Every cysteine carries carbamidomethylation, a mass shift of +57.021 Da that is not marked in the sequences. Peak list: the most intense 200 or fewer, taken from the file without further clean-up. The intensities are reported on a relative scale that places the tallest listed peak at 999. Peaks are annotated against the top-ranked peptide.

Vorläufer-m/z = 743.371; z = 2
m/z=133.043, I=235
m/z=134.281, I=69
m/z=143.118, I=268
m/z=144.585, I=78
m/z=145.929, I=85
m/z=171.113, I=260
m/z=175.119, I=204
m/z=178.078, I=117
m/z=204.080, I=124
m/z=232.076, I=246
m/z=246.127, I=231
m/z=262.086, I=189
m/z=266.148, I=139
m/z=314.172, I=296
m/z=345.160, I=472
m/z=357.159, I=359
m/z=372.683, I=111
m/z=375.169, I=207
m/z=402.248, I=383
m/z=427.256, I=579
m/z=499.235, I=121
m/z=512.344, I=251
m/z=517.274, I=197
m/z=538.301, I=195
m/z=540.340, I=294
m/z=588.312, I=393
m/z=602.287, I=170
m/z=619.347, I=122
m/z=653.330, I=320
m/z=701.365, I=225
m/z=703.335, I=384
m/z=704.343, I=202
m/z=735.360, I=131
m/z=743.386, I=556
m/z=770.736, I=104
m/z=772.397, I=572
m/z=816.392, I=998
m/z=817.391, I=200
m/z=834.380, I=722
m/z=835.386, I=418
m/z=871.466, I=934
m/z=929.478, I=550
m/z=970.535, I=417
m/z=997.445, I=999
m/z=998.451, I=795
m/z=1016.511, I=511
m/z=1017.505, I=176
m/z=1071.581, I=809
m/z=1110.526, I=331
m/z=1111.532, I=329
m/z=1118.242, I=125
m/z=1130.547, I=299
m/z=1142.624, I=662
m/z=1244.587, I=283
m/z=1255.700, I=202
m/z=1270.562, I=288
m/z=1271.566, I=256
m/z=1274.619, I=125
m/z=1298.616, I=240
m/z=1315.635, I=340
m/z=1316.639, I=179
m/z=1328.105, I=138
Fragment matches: 175.119 is y1; 538.301 is y4; 653.330 is y5; 816.392 is y6; 929.478 is y7; 1016.511 is y8; 1130.547 is y9; 1244.587 is y10; 1315.635 is y11; 171.113 is b2; 1298.616 is y11-NH3; 143.118 is a2; 817.391 is y6 13C; 1316.639 is y11 13C
Peptide matches:
1. AVANNSLYDSYIR, probability 99%
Calculated mass: 1484.7260 Da; Matched intensity: 24%; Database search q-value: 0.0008; Protein match: Type I restriction enzyme EcoKI subunit R (FEAC_19760, A0A0D8FT05); Position in protein: 1028-1040; Organism: Ferrimicrobium acidiphilum; Measured neutral mass: 1484.727 Da; Order not shown by the fragments: A1-V2, S10-I12

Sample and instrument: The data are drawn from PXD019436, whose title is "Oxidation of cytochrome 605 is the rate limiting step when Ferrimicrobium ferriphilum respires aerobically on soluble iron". Organism of origin: Ferrimicrobium acidiphilum DSM 19497. For digestion, trypsin was used. Mass spectrometer: Orbitrap Fusion. Fragmentation method: HCD.